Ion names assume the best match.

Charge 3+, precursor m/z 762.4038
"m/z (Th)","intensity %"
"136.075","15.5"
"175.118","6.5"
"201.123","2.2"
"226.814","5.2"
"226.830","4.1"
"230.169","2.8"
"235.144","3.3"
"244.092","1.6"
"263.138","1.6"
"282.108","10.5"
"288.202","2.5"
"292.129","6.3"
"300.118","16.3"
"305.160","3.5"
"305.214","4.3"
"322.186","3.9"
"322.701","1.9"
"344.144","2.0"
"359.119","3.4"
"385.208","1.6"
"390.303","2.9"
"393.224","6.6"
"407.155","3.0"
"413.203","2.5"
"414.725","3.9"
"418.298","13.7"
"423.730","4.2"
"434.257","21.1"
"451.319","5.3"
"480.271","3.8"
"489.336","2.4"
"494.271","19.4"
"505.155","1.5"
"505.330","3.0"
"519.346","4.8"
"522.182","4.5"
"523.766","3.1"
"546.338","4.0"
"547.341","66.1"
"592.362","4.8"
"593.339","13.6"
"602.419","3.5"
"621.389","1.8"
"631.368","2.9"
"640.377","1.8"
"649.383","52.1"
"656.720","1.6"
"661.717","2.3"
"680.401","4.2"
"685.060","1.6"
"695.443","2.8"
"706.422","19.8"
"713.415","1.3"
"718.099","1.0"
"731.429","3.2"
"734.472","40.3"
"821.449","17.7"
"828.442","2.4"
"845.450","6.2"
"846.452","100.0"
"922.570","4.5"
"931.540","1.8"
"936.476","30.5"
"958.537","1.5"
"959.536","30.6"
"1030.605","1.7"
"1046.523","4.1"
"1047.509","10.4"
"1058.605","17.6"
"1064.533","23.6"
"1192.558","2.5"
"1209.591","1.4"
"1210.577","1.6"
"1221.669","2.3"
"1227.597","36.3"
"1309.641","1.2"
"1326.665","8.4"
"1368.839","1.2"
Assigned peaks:
* 175.118 = y1 +R
* 322.186 = y2 +F
* 393.224 = y3 +A
* 494.271 = y4 +T
* 593.339 = y5 +V
* 706.422 = y6 +L
* 821.449 = y7 +D
* 936.476 = y8 +D
* 1064.533 = y9 +Q
* 1227.597 = y10 +Y
* 1326.665 = y11 +V
* 434.257 = b1 +(tmtpro)-E
* 547.341 = b2 +I
* 731.429 = b4 +PS
* 846.452 = b5 +D
* 959.536 = b6 +I
* 1058.605 = b7 +V
* 1221.669 = b8 +Y
* 305.160 = y2-NH3
* 1046.523 = y9-H2O
* 1047.509 = y9-NH3
* 523.766 = y9-H2O++
* 1209.591 = y10-H2O
* 1210.577 = y10-NH3
* 1309.641 = y11-NH3
* 713.415 = b4-H2O
* 828.442 = b5-H2O
* 519.346 = a2
* 931.540 = a6
* 1030.605 = a7
* 201.123 = internal-VT
* 235.144 = internal-VY-CO
* 244.092 = internal-QD
* 263.138 = internal-VY
* 282.108 = internal-PSD-H2O
* 292.129 = internal-YQ
* 300.118 = internal-PSD
* 344.144 = internal-DDL
* 359.119 = internal-QDD
* 407.155 = internal-YQD
* 413.203 = internal-IPSD
* 522.182 = internal-YQDD
* 136.075 = Y immonium
* 305.214 = cleaved tag
Hits:
#1 (tmtpro)-EIPSDIVYQDDLVTAFR | 99%
PTMs: a TMTpro tag on the N-terminus
Formula: C97[13C]7H162N22[15N]2O33
Calculated mass: 2284.1912 Da
Error: -0.7 ppm
Intensity explained: 73%
Cleavages seen: 15 of 16
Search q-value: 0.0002

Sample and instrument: Digestion protease: trypsin. The spectra were recorded on Orbitrap Fusion Lumos.